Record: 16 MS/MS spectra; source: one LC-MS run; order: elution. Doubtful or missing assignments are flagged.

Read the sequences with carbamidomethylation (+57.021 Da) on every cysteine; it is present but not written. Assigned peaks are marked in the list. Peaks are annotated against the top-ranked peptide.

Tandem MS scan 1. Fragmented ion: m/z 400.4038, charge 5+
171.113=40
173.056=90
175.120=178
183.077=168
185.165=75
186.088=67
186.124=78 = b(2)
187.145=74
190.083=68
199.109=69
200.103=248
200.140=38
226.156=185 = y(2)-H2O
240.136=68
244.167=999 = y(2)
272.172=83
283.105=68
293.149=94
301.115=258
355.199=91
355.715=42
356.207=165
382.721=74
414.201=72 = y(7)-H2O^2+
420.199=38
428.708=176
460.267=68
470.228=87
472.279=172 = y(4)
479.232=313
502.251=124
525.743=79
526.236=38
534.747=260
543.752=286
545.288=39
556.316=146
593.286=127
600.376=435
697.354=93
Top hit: GKDSAKPANAGRDEEEVPK
P(correct): 0.60

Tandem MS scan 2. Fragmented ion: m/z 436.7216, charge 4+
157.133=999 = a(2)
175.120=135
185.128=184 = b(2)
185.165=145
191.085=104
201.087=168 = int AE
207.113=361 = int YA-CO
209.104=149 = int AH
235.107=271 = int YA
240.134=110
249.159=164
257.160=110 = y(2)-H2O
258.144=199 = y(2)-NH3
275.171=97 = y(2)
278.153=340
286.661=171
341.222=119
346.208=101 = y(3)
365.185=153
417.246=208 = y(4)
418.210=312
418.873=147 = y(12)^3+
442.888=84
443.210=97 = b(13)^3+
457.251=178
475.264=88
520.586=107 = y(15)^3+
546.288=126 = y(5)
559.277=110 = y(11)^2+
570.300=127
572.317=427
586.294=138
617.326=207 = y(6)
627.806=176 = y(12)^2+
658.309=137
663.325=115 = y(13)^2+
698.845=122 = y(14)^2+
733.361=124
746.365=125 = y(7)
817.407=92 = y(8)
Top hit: ALYAAHGDKAEAEAAQK
P(correct): 0.99
Intensity explained: 58% | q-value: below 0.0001 | Source protein: Uncharacterized protein (SPO1438, Q5LTH6) | Order not fixed by the main ion series: A1-L2, G7-K9, Q16-K17

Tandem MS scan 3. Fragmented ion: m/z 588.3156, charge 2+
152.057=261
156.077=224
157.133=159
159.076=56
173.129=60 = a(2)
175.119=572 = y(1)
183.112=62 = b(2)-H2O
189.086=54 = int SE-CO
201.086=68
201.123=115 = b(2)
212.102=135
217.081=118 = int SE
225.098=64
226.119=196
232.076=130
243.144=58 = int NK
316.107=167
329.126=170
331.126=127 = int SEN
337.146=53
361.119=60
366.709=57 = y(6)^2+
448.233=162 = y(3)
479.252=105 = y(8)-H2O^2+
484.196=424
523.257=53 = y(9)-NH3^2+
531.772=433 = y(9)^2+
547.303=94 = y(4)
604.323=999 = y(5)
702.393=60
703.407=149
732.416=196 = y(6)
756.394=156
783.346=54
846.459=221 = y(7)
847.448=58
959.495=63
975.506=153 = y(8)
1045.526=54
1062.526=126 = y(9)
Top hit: ISENKGVCIR
P(correct): 0.99
Intensity explained: 58% | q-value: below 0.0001 | Source protein: site-specific DNA-methyltransferase (adenine-specific) (SPO1926, Q5LS45) | Order not fixed by the main ion series: C8-I9

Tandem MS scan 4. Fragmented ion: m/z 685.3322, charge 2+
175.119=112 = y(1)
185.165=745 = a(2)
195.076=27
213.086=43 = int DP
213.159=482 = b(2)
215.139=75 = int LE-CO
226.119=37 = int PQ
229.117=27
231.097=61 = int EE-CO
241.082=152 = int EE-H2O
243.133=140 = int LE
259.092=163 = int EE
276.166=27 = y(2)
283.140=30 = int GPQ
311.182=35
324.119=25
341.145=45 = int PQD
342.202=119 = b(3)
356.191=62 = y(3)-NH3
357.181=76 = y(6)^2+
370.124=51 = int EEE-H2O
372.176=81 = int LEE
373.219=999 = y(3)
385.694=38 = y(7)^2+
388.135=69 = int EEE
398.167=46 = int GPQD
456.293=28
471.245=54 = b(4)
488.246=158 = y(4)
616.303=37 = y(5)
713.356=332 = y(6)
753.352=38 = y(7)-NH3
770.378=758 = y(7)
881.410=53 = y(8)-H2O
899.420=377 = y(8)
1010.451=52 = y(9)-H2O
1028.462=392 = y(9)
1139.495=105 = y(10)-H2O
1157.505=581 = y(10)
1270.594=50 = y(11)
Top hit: VLEEEGPQDPTR
P(correct): 0.99
Intensity explained: 98% | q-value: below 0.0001 | Source protein: Transcriptional regulator, MarR family (SPO3689, Q5LM75) | Order not fixed by the main ion series: none

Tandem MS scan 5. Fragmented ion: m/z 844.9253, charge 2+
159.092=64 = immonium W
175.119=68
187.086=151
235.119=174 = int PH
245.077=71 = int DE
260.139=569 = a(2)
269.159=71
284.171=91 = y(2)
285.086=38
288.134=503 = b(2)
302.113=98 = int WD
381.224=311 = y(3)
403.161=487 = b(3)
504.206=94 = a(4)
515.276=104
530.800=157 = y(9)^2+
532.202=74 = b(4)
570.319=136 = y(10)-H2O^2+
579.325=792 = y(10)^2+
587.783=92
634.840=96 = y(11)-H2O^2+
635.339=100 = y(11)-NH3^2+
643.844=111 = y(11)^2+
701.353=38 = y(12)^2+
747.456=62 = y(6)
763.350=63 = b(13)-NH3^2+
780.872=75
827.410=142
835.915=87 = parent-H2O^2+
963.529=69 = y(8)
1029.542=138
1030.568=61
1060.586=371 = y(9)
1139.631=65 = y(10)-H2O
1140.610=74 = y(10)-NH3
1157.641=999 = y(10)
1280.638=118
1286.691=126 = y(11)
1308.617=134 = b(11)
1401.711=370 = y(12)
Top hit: TWDEPPSERPLPHK
P(correct): 0.99
Intensity explained: 86% | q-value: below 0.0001 | Source protein: NADH dehydrogenase subunit, putative (SPO1006, Q5LUP7) | Order not fixed by the main ion series: T1-W2, S7-E8, R9-L11, H13-K14

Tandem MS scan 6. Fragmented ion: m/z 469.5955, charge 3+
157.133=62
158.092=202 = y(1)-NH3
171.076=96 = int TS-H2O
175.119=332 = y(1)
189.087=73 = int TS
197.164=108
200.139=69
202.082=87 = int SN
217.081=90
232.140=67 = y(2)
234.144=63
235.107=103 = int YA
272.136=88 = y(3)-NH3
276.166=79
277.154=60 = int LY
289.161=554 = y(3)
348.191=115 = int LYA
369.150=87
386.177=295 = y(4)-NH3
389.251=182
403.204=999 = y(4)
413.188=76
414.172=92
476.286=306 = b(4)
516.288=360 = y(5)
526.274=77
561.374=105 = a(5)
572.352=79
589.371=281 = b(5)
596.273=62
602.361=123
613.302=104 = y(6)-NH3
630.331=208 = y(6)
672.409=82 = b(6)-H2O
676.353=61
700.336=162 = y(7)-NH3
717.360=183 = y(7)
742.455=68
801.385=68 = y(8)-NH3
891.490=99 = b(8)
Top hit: KLYALTSNLNGGR
P(correct): 0.99
Intensity explained: 78% | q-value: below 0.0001 | Source protein: Na(+)-translocating NADH-quinone reductase subunit A (nqrA, Q5LLJ1) | Order not fixed by the main ion series: K1-A4

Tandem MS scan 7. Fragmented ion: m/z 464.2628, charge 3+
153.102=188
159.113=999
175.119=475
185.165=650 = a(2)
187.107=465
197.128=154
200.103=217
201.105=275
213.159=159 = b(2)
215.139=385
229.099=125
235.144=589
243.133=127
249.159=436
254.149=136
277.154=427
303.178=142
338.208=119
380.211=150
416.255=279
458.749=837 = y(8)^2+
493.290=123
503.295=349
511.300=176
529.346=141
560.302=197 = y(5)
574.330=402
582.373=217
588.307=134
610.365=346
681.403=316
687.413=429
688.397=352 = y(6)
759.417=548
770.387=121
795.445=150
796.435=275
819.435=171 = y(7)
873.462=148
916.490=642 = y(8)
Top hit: VLYVPMKEVNAK
P(correct): 0.90
Intensity explained: 24% | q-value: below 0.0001 | Source protein: Lysine--tRNA ligase (lysS, Q5LW87) | Order not fixed by the main ion series: V1-L2, Y3-V4, E8-K12
Probable second peptide in the scan: RPAVSVANL [z=2] - 511.30 -> b(5) | 610.37 -> b(6) | 681.40 -> b(7) | 795.45 -> b(8)

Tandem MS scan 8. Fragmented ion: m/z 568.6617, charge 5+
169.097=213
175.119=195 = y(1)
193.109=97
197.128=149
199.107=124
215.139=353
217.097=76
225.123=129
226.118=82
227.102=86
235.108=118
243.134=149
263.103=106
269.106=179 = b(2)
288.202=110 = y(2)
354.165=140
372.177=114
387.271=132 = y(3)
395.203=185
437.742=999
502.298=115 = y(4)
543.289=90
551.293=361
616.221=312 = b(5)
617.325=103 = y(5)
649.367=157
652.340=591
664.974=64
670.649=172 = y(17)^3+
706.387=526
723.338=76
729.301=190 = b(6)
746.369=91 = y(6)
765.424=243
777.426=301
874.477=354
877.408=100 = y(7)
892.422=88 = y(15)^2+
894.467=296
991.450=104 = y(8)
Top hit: HMMTDLTPEKDGQINHNMEDDVIR
P(correct): 0.99
Intensity explained: 23% | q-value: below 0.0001 | Source protein: NAD(P) transhydrogenase subunit alpha (pntA, Q5LPM8) | Order not fixed by the main ion series: H1-M2, M3-D5, P8-E9, K10-H16
Probable second peptide in the scan: ELEITGVGYR [z=2] - 243.13 -> b(2) | 372.18 -> b(3) | 395.20 -> y(3) | 551.29 -> y(5) | 652.34 -> y(6) | 765.42 -> y(7) | 894.47 -> y(8)

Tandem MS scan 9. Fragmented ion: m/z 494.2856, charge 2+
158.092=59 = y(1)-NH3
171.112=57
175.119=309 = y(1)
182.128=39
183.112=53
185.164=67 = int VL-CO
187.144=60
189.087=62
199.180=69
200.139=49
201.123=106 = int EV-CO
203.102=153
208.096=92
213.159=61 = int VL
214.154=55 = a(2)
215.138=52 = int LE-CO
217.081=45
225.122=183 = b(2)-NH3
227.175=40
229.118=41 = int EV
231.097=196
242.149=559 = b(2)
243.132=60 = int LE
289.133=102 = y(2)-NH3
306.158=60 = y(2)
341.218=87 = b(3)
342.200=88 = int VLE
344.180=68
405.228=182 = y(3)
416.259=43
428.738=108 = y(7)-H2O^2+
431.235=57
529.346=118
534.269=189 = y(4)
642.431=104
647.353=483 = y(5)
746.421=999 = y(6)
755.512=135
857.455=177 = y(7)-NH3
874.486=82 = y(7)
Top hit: LQVLEVMR
P(correct): 0.99
Intensity explained: 74% | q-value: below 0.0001 | Source protein: Hydrolase, alpha/beta fold family (SPO1289, Q5LTX1) | Order not fixed by the main ion series: none
Probable second peptide in the scan: TELILLQR [z=2] - 231.10 -> b(2) | 344.18 -> b(3) | 416.26 -> y(3) | 529.35 -> y(4) | 642.43 -> y(5) | 755.51 -> y(6)

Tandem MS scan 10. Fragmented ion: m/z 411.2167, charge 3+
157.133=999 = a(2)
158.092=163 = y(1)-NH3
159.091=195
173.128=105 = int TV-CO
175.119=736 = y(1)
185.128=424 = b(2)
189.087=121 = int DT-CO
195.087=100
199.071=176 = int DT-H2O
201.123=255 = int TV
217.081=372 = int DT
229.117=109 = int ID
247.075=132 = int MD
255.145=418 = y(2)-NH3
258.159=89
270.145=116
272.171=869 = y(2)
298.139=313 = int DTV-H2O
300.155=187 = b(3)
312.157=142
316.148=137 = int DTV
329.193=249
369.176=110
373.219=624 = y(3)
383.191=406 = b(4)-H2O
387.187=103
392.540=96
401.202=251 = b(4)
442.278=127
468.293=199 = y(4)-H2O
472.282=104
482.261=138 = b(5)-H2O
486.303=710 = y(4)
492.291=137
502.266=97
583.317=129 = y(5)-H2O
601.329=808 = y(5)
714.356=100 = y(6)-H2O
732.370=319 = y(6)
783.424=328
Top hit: AIDTVMDLTPR
P(correct): 0.99
Intensity explained: 82% | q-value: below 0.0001 | Source protein: S-adenosylmethionine synthase (metK, Q5LLL2) | Order not fixed by the main ion series: A1-I2

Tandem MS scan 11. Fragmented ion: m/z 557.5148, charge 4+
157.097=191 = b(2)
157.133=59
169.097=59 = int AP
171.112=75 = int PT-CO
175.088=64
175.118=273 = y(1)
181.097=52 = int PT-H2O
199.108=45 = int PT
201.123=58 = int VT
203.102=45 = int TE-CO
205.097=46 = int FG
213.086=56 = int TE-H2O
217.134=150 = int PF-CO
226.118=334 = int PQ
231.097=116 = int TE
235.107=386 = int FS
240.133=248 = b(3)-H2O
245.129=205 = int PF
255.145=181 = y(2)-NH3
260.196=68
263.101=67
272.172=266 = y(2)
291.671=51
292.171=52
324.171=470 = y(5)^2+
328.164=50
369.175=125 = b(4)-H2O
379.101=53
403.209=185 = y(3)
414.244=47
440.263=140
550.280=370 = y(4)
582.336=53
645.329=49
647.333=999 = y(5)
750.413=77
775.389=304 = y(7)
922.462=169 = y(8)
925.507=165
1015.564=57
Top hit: GVTEPQPTFSTCFGAPFMPR
P(correct): 0.90
Intensity explained: 84% | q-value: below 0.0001 | Source protein: Phosphoenolpyruvate carboxykinase (ATP) (pckA, Q5LVJ2) | Order not fixed by the main ion series: G1-V2, T3-C12, G14-A15

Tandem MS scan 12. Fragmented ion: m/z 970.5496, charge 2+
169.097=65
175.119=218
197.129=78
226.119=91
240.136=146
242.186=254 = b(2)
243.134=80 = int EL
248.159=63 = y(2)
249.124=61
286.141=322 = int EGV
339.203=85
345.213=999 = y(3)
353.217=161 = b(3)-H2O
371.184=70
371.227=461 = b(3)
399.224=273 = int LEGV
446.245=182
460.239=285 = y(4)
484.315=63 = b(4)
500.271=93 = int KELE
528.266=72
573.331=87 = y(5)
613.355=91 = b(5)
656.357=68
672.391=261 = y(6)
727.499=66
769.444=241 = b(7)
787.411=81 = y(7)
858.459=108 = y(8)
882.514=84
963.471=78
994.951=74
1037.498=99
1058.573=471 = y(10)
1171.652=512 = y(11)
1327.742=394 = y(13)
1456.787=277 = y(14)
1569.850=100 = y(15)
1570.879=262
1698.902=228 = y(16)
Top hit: IKELEGVLSLADVIDPTK
P(correct): 0.99
Intensity explained: 77% | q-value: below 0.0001 | Source protein: Transcription elongation factor GreA (greA, Q5LXA4) | Order not fixed by the main ion series: I1-K2, G6-V7, S9-L10, T17-K18

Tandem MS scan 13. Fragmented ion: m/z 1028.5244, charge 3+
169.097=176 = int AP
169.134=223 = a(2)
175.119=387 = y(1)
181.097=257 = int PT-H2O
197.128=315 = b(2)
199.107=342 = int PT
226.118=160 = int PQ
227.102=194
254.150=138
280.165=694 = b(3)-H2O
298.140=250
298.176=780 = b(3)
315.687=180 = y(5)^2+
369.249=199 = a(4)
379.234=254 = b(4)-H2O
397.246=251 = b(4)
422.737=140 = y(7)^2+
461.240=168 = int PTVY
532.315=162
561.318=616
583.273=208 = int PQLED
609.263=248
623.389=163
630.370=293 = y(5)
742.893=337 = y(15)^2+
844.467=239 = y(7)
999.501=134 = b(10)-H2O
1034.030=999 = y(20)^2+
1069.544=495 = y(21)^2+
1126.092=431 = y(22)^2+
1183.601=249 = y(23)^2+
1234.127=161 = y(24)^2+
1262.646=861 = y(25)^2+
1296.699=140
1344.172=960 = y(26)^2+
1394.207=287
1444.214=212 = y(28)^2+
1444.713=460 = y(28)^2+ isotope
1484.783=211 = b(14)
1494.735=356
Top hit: VPTVYGTDLAPQLEDAAAAAGLDVDEAVRR
P(correct): 0.90
Intensity explained: 81% | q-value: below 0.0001 | Source protein: Allophanate hydrolase family protein (SPO3661, Q5LMA2) | Order not fixed by the main ion series: V1-P2, P11-E14, A16-D23, V24-D25, E26-R29

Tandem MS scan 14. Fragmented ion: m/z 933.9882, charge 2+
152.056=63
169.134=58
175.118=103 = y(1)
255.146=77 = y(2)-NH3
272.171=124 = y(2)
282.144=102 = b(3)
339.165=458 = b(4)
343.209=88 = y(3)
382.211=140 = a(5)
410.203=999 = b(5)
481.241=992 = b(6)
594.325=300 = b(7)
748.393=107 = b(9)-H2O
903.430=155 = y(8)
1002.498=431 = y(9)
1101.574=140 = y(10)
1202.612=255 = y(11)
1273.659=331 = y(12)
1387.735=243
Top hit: [-17.0265]-QGLGAALATVVETWGSAPR
P(correct): 0.99
Intensity explained: 93% | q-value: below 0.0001 | Source protein: XdhC/CoxI family protein (SPO2640, Q5LQ56) | Order not fixed by the main ion series: Q1-L3, E12-S16

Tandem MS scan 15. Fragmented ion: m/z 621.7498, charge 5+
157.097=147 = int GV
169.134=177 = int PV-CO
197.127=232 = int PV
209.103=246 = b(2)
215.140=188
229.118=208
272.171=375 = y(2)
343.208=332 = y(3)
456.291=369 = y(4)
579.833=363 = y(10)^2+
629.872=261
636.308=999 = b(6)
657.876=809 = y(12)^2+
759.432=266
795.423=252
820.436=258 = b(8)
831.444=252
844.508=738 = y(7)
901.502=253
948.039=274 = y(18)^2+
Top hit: AHDAQLIAYVKPVLEAAGVADKFQILAPR
P(correct): 0.90
Intensity explained: 76% | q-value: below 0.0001 | Source protein: Isocitrate dehydrogenase [NADP] (icd, Q5LKR6) | Order not fixed by the main ion series: A1-H2, D3-L6, I7-A8, Y9-K11, P12-A17, G18-V19, A20-K22, F23-I25, P28-R29

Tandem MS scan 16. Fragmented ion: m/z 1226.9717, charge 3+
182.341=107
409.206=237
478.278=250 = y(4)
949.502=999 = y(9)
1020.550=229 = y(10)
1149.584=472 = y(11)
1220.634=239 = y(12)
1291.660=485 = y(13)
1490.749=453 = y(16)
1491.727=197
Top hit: FVAESTLLSQQFVVNPDLTVGAAAAEAGAEITGFVR
P(correct): 0.60

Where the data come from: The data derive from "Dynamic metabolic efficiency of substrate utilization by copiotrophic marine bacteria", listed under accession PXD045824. The study covers Alteromonas macleodii and Ruegeria pomeroyi DSS-3. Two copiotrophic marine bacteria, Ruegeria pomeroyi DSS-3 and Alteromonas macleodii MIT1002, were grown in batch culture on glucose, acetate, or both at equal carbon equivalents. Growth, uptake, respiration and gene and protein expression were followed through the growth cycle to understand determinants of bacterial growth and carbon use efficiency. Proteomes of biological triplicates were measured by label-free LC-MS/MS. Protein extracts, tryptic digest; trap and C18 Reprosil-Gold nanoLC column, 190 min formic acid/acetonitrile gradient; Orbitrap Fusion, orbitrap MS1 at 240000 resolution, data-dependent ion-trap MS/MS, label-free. Conditions of this sample: strain: DSS-3; material: cells; medium: acetate. The proteins underwent trypsin digestion. For these measurements the instrument was Orbitrap Fusion.